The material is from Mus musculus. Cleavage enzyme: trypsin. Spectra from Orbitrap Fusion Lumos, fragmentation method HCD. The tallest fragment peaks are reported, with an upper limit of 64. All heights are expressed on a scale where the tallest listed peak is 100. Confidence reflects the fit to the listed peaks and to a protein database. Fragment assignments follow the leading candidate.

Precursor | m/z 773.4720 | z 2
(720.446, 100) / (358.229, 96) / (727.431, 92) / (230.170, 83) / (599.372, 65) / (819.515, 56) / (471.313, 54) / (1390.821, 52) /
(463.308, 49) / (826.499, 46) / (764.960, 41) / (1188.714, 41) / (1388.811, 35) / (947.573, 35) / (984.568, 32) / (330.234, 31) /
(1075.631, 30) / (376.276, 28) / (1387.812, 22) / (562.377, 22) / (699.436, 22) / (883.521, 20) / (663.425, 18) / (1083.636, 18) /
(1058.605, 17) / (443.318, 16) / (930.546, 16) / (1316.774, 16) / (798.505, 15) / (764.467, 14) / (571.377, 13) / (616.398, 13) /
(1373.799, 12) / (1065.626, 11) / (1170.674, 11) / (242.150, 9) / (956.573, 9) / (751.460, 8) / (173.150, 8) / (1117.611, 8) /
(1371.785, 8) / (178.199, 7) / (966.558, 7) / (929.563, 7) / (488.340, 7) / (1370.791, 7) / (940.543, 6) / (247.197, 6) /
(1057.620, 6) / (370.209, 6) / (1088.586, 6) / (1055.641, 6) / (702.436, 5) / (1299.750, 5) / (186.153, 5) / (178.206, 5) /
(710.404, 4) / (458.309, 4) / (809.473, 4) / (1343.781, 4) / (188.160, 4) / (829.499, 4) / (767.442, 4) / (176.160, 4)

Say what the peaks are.
376.276 [y1] | 463.308 [y2] | 562.377 [y3] | 663.425 [y4] | 720.446 [y5] | 819.515 [y6] | 947.573 [y7] | 1075.631 [y8] | 1188.714 [y9] | 358.229 [b1] | 471.313 [b2] | 599.372 [b3] | 727.431 [b4] | 826.499 [b5] | 883.521 [b6] | 984.568 [b7] | 1083.636 [b8] | 1170.674 [b9] | 702.436 [y5-H2O] | 929.563 [y7-H2O] | 930.546 [y7-NH3] | 1057.620 [y8-H2O] | 1058.605 [y8-NH3] | 710.404 [b4-NH3] | 809.473 [b5-NH3] | 966.558 [b7-H2O] | 1065.626 [b8-H2O] | 330.234 [a1] | 443.318 [a2] | 571.377 [a3] | 699.436 [a4] | 798.505 [a5] | 956.573 [a7] | 1055.641 [a8] | 764.467 [prec-H2O++] | 764.960 [prec-NH3++] | 242.150 [internal LQ] | 370.209 [internal LQQ] | 230.170 [cleaved tag]

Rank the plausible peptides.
{"(+229.16)-QLQQVGTVSK(+229.16)": "99%"}